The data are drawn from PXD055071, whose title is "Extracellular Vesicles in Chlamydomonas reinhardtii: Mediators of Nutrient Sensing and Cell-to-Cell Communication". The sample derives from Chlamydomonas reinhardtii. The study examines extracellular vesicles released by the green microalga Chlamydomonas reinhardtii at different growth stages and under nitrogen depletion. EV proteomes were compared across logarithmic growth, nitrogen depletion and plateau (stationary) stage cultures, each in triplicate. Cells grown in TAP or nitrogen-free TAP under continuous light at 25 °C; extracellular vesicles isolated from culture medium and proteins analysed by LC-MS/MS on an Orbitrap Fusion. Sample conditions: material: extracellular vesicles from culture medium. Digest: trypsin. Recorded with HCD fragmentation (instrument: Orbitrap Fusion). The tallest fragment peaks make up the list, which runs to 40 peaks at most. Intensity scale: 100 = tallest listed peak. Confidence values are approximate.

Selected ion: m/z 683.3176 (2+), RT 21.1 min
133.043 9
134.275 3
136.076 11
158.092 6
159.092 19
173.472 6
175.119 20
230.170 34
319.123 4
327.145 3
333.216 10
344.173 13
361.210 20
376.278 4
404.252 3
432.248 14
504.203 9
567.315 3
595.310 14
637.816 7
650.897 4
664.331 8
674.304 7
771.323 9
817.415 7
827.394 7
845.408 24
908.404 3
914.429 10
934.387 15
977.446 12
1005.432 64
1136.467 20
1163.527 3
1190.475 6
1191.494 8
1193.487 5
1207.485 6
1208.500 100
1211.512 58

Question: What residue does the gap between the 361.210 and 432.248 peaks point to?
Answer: The difference is 71.038, which corresponds to alanine (A), residue mass 71.037.

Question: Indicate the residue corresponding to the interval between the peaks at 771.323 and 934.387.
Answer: The match is tyrosine (Y): gap 163.064, residue mass 163.063.

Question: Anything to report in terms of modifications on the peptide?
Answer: Yes, as follows: a TMT 6/10/11-plex tag on the N-terminus and carbamidomethylation on C6.

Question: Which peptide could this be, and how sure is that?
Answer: (tmt)-MAYSYC(cam)WR
Posterior probability: 99%

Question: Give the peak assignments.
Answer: Imm-C(cam) (133.043), Imm-Y (136.076), y1-NH3+ (158.092), Imm-W (159.092), y1+ (175.119), intact tag (230.170), a1+ (333.216), y2-NH3+ (344.173), b1+ (361.210), a2+ (404.252), b2+ (432.248), y3-NH3+ (504.203), a3+ (567.315), b3+ (595.310), b4-H2O+ (664.331), y5+ (771.323), a5+ (817.415), b5-H2O+ (827.394), b5+ (845.408), y6+ (934.387), a6+ (977.446), b6+ (1005.432)

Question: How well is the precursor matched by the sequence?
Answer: The calculated m/z comes out at 683.3177, for an error of -0.2 ppm.

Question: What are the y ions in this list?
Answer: y1, y5 and y6.

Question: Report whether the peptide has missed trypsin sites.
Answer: Count: 0.